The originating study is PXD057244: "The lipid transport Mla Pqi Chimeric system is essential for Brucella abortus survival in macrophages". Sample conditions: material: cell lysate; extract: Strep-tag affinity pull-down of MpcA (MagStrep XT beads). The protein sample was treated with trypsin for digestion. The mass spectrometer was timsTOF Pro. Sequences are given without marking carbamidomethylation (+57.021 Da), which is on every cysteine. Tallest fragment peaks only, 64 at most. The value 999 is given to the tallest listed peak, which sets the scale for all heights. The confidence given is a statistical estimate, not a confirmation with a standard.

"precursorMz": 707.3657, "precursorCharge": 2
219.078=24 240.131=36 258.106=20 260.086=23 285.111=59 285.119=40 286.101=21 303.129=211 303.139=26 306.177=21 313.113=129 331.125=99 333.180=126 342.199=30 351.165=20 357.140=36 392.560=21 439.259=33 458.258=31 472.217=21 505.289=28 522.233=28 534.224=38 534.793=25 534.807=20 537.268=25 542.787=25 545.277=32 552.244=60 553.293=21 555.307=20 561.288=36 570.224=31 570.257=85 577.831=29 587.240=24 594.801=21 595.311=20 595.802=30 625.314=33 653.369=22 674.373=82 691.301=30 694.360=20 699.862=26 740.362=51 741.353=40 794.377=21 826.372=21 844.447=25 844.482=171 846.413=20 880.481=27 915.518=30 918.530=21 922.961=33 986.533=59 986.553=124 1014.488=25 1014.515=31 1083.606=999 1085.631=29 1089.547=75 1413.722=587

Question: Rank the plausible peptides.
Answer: SN[Deamidated]GAPAAAVLEVEGK
Confidence: 0.95

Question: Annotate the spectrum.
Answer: y3 = 333.180, y5 = 561.288, y6 = 674.373, y8 = 844.482, y9 = 915.518, y9 2+ = 458.258, y10 = 986.553, y11 = 1083.606, y12 2+ = 577.831, b3 = 260.086, b4 = 331.125, b7 = 570.257, b9 = 740.362, b4-H2O = 313.113, b7-H2O = 552.244, a4 = 303.129, parent = 1413.722

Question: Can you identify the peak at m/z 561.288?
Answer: The signal at m/z 561.288 corresponds to y5, namely the last 5 residues (EVEGK), charge 1+.

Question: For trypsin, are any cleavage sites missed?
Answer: No site was missed.

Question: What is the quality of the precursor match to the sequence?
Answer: The theoretical value, m/z 707.3646, yields a relative error of +1.5 ppm.